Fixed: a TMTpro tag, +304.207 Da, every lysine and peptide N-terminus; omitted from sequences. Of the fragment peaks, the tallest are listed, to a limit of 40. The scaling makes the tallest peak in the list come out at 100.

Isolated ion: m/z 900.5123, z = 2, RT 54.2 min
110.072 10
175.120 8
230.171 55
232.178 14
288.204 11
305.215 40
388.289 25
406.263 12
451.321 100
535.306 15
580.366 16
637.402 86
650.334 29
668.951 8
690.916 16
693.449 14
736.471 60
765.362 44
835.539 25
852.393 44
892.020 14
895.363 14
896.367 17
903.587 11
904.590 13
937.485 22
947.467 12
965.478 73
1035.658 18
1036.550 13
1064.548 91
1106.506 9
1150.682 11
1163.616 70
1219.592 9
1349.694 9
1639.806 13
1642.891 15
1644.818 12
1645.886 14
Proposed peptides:
1. TEDDSLVVWK: 99%
Modified residues: only the fixed ones; Calculated monoisotopic mass: 1798.9962 Da; Precursor mass error: +7.7 ppm; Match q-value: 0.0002; Source protein: Serine/threonine-protein kinase Nek9 (Nek9, Q8K1R7); Location: 72-81; Taxon: Mus musculus
Fragment annotation:
110.072 10 none
175.120 8 none
230.171 55 none
232.178 14 none
288.204 11 none
305.215 40 cleaved tag
388.289 25 none
406.263 12 b1
451.321 100 y1
535.306 15 b2
580.366 16 none
637.402 86 y2
650.334 29 b3
668.951 8 none
690.916 16 none
693.449 14 none
736.471 60 y3
765.362 44 b4
835.539 25 y4
852.393 44 b5
892.020 14 none
895.363 14 none
896.367 17 none
903.587 11 none
904.590 13 none
937.485 22 a6
947.467 12 b6-H2O
965.478 73 b6
1035.658 18 y6
1036.550 13 a7
1064.548 91 b7
1106.506 9 none
1150.682 11 y7
1163.616 70 b8
1219.592 9 none
1349.694 9 b9
1639.806 13 none
1642.891 15 none
1644.818 12 none
1645.886 14 none

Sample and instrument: Organism(s): Mus musculus. Protein digestion was performed with trypsin. Mass spectrometer Q Exactive HF, fragmentation HCD.